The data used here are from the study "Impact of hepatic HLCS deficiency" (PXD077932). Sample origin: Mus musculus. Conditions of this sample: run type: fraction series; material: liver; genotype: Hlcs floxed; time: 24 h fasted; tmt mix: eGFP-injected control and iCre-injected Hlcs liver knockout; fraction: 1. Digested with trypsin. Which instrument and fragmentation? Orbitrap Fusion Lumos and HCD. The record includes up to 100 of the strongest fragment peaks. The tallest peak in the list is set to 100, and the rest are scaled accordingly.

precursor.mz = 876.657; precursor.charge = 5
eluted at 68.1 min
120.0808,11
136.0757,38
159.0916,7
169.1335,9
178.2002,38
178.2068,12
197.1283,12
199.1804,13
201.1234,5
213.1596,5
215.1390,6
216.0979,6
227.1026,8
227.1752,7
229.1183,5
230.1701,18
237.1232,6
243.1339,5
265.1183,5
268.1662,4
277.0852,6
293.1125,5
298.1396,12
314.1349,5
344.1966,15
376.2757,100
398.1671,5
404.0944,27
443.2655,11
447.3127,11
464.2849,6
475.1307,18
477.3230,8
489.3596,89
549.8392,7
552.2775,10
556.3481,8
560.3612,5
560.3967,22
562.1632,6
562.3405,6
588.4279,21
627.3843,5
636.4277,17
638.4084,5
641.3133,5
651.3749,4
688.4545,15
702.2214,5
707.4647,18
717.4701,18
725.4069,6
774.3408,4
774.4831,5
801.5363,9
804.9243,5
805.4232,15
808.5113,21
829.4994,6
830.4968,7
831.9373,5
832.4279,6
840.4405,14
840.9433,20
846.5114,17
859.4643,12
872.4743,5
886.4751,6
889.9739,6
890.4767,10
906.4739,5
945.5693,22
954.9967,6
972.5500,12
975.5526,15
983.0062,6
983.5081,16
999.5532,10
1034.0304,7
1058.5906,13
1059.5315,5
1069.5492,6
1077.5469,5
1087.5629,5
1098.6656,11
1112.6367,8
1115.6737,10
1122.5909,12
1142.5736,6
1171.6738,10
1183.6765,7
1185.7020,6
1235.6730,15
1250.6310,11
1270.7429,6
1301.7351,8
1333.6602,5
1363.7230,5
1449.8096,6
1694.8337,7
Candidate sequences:
1. LTAHEPPLLYDLSQDPGENYNVLESIEGVSPEALQALK[TMT6plex]	90%
PTMs: a TMT 6/10/11-plex tag on K38
Chemical formula: C193[13C]4H309N46[15N]O65
Calculated mass: 4378.2423 Da
Bond coverage: 13 of 37
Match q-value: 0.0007
From protein: Arylsulfatase A (Arsa, P50428)
Location: 419-456
Species: Mus musculus
Measured neutral mass: 4378.249 Da
Residues whose order the peaks leave open: L1-T2, A3-E5, P6-L8, Y10-D11, S13-V29, P31-A33
Explained peaks: 376.28: y1; 489.36: y2; 560.40: y3; 688.45: y4; 801.54: y5; 1098.67: y8; 549.84: y8++; 1185.70: y9; 215.14: b2; 552.28: b5; 859.46: b8; 972.55: b9; 1250.63: b11; 1363.72: b12; 197.13: b2-H2O; 268.17: b3-H2O; 298.14: int. PEA; 314.13: int. SPE; 398.17: int. QDPG; 136.08: imm Y; 230.17: tag ion